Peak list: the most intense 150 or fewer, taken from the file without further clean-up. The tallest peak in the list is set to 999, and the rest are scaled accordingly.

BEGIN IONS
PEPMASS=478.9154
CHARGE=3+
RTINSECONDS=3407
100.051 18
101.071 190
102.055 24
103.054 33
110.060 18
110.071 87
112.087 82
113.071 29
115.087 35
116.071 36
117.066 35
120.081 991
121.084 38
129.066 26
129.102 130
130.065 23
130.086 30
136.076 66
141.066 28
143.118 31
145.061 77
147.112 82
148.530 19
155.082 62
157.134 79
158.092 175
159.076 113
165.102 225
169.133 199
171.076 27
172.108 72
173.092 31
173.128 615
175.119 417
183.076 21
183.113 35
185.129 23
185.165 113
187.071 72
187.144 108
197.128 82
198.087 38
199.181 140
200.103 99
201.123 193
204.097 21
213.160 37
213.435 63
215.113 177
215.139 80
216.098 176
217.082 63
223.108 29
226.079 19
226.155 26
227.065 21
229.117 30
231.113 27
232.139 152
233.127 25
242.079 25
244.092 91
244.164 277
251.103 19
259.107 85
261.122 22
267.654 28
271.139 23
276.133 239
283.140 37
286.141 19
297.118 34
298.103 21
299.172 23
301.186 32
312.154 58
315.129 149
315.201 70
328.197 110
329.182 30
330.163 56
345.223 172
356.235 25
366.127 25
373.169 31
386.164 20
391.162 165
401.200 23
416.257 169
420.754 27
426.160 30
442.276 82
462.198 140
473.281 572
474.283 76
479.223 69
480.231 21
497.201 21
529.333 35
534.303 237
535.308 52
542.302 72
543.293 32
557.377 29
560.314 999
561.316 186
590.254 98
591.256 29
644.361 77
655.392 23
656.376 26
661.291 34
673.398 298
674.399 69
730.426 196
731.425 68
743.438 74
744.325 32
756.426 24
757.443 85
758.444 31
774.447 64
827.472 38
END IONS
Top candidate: FQDAQATLSGALGR
Confidence: 99%
Next best: none
Mods: none; Calculated monoisotopic mass: 1433.7263 Da; Error: -1.3 ppm; Bond coverage: 12 of 13; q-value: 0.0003; Protein match: LemA protein (SAMN04488557_3482, A0A1I7NTV1); Neutral mass: 1433.724 Da; Stretches of unproven order: F1-Q2
Labelled peaks:
101.071  imm(Q)
112.087  imm(R-NH3)
117.066  internal-SG-CO
120.081  imm(F)
121.084  imm(F) isotope
129.066  internal-GA
145.061  internal-SG
155.082  internal-AT-H2O
157.134  internal-AL-CO
158.092  y1-NH3
159.076  internal-DA-CO
172.108  internal-AQ-CO
173.092  internal-AT
173.128  internal-LS-CO
175.119  y1
183.113  internal-LS-H2O
185.129  internal-AL
187.071  internal-DA
187.144  internal-TL-CO
197.128  internal-TL-H2O
198.087  internal-SGA-H2O
200.103  internal-AQ
201.123  internal-LS
215.113  y2-NH3
215.139  internal-TL
216.098  internal-SGA
232.139  y2
244.092  internal-QD
259.107  b2-NH3
271.139  internal-AQA
276.133  b2
299.172  internal-GALG
315.129  internal-QDA
328.197  y3-NH3
329.182  internal-LSGA
345.223  y3
386.164  internal-DAQA
391.162  b3
416.257  y4
462.198  b4
473.281  y5
474.283  y5 isotope
542.302  y6-H2O
543.293  y6-NH3
560.314  y6
561.316  y6 isotope
590.254  b5
591.256  b5 isotope
655.392  y7-H2O
656.376  y7-NH3
661.291  b6
673.398  y7
674.399  y7 isotope
744.325  b7-H2O
756.426  y8-H2O
774.447  y8
827.472  y9-H2O

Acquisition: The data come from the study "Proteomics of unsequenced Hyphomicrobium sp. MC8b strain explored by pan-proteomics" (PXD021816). The analysed material came from Hyphomicrobium sp. MC8b. Experimental condition: strain: MC8b; material: cells; medium: mineral minimal medium; time: exponential phase; genome: PRJEB40967. The protein sample was treated with trypsin for digestion. For these measurements the instrument was Q Exactive HF.